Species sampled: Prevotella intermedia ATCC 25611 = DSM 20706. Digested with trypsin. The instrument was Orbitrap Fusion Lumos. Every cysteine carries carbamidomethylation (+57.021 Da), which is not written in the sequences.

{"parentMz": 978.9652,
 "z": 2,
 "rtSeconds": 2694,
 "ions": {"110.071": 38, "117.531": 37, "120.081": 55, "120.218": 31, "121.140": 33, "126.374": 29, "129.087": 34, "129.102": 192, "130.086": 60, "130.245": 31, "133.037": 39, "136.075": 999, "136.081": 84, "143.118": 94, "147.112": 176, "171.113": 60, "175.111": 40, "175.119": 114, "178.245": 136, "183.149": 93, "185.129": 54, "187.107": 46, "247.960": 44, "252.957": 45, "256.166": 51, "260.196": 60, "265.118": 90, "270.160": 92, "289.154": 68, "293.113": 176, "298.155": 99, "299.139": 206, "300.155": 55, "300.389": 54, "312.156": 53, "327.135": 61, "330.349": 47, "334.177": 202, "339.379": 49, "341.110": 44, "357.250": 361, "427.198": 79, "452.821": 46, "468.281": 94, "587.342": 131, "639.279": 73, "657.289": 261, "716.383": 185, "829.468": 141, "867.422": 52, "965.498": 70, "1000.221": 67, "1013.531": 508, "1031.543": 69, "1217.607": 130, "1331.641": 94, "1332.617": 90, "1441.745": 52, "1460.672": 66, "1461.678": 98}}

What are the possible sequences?
- GLYYENGEW(ox)IETEPLK	0.90

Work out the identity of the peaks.
ion	m/z
y1-H2O	129.10
y1-NH3	130.09
imm(Y)	136.08
a2	143.12
y1	147.11
b2	171.11
y2	260.20
int YE-CO	265.12
int YE	293.11
int YY-CO	299.14
int YY	327.14
b3	334.18
y3	357.25
y4-H2O	468.28
y5	587.34
y6	716.38
y7	829.47
y8-H2O	1013.53
y8	1031.54
y10	1217.61
y11	1331.64